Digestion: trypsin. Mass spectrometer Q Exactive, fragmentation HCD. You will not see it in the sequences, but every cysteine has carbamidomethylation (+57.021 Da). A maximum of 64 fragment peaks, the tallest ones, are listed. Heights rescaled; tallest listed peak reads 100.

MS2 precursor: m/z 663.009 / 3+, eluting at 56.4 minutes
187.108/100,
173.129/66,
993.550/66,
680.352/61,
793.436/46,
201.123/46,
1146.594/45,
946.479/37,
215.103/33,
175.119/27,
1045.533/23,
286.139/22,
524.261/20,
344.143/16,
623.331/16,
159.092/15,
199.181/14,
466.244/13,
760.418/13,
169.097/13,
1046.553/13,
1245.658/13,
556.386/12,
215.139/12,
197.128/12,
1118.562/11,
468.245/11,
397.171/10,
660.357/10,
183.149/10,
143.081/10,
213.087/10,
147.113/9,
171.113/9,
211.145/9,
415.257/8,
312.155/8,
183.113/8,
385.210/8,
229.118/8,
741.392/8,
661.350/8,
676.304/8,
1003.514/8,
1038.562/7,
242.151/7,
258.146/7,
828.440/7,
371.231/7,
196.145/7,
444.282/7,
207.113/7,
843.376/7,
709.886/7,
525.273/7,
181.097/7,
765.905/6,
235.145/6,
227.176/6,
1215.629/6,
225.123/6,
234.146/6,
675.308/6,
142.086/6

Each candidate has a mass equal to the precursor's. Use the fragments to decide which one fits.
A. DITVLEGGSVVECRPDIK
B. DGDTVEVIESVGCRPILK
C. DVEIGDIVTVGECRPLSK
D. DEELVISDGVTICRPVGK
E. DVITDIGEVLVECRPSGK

C, which is DVEIGDIVTVGECRPLSK. In terms of matched b and y ions, the counts are 2 for A, 1 for B, 12 for C, 1 for D and 3 for E.

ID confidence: confident
Fragment matches: 147.113 y1, 187.108 a2, 215.103 b2, 234.146 y2, 258.146 int TVG, 286.139 int IGD, 344.143 b3, 385.210 int GDIV, 444.282 y4, 623.331 y11²⁺, 760.418 y6, 765.905 y14²⁺, 946.479 y8, 1045.533 y9, 1146.594 y10, 1245.658 y11